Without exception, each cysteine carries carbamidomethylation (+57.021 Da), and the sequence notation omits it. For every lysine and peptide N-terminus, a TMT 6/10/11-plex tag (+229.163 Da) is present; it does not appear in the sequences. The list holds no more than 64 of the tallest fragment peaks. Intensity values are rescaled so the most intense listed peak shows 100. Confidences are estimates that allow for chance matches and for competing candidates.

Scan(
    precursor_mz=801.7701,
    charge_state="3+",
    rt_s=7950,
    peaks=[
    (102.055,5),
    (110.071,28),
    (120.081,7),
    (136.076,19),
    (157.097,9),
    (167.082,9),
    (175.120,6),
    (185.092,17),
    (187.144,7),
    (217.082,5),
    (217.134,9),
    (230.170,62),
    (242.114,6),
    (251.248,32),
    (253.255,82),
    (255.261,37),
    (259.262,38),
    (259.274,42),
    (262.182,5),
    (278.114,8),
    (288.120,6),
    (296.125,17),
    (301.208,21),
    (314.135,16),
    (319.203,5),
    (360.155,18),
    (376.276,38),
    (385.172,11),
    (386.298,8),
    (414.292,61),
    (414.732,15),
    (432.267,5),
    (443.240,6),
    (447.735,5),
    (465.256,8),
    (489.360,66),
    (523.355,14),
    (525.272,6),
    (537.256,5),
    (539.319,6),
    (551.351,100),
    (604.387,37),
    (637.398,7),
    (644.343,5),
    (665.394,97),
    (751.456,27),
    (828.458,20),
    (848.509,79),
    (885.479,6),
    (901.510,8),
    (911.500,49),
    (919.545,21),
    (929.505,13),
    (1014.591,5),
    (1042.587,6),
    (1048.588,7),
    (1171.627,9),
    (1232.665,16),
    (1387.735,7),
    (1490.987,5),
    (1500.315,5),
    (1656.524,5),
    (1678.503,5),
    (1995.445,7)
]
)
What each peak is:
m/z 376.276: y1
m/z 489.360: y2
m/z 604.387: y3
m/z 751.456: y4
m/z 848.509: y5
m/z 919.545: y6
m/z 1048.588: y7
m/z 1232.665: y9
m/z 301.208: b1
m/z 414.292: b2
m/z 551.351: b3
m/z 665.394: b4
m/z 828.458: b5
m/z 414.732: b5++
m/z 929.505: b6
m/z 465.256: b6++
m/z 1042.587: b7
m/z 1171.627: b8
m/z 911.500: b6-H2O
m/z 386.298: a2
m/z 523.355: a3
m/z 637.398: a4
m/z 901.510: a6
m/z 1014.591: a7
m/z 157.097: PS-CO internal
m/z 167.082: PS-H2O internal
m/z 185.092: PS internal
m/z 217.082: SE internal
m/z 278.114: NY internal
m/z 288.120: SEA internal
m/z 296.125: EPS-H2O internal
m/z 314.135: EPS internal
m/z 360.155: PFD internal
m/z 385.172: PSEA internal
m/z 102.055: imm. E
m/z 110.071: imm. H
m/z 120.081: imm. F
m/z 136.076: imm. Y
m/z 230.170: cleaved tag
Best hit: ALHNYTLEPSEAPFDLK
Conf.: 99%
Close rivals: -
Protein's organism: Mytilus galloprovincialis
Observed mass: 2402.288 Da

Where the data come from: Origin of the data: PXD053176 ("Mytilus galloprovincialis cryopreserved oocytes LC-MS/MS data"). In terms of species, the sample is from Mytilus galloprovincialis. Sample details: material: oocytes; multiplexed conditions: seawater control, DMSO 1.5 M, ethylene glycol 1.5 M, each cryoprotectant with flash freezing or monitored slow freezing; fraction: 4. The digesting enzyme was trypsin. Instrument used: LTQ Orbitrap Elite.